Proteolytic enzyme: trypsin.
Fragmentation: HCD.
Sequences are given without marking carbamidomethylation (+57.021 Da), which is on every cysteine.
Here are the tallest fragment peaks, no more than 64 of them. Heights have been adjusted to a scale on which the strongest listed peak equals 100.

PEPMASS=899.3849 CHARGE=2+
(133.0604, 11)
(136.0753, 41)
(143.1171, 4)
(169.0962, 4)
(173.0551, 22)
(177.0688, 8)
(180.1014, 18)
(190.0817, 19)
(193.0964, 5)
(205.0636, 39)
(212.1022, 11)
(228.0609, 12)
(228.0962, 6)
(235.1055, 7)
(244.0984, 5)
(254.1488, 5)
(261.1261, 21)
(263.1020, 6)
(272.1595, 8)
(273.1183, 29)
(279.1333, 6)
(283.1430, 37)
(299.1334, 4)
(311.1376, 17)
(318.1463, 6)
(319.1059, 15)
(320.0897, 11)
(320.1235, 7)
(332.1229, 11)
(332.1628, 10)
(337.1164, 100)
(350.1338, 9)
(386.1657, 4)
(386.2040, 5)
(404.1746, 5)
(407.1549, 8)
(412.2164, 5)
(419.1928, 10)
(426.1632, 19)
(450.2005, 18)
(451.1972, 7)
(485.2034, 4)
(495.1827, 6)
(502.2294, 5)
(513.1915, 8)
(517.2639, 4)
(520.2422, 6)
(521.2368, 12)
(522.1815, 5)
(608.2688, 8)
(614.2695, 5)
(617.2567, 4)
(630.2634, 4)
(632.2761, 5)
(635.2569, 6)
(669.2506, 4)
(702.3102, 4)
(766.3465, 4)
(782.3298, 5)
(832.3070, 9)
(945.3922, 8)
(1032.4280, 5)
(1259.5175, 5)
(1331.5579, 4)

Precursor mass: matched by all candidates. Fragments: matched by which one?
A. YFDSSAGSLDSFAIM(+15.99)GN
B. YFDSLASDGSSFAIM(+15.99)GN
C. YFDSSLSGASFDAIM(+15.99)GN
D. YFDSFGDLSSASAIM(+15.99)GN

Answer: D

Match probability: 0.99
Annotated peaks: 133.0604 is y1 +N, 190.0817 is y2 +G, 337.1164 is y3 +M(+15.99), 450.2005 is y4 +I, 521.2368 is y5 +A, 608.2688 is y6 +S, 311.1376 is b2 +YF, 426.1632 is b3 +D, 513.1915 is b4 +S, 832.3070 is b7 +FGD, 945.3922 is b8 +L, 1032.4280 is b9 +S, 173.0551 is y2-17, 273.1183 is y3-64, 319.1059 is y3-18, 320.0897 is y3-17, 386.2040 is y4-64, 495.1827 is b4-18, 1259.5175 is b12-18, 283.1430 is a2, 485.2034 is a4, 177.0688 is internal M(+15.99)G-28, 205.0636 is internal M(+15.99)G, 235.1055 is internal SF, 254.1488 is internal SAI-18, 261.1261 is internal IM(+15.99), 263.1020 is internal FD, 272.1595 is internal SAI, 318.1463 is internal IM(+15.99)G, 320.1235 is internal FGD, 332.1229 is internal FDS-18, 332.1628 is internal AIM(+15.99), 350.1338 is internal FDS, 407.1549 is internal DSFG, 419.1928 is internal SAIM(+15.99), 136.0753 is immonium Y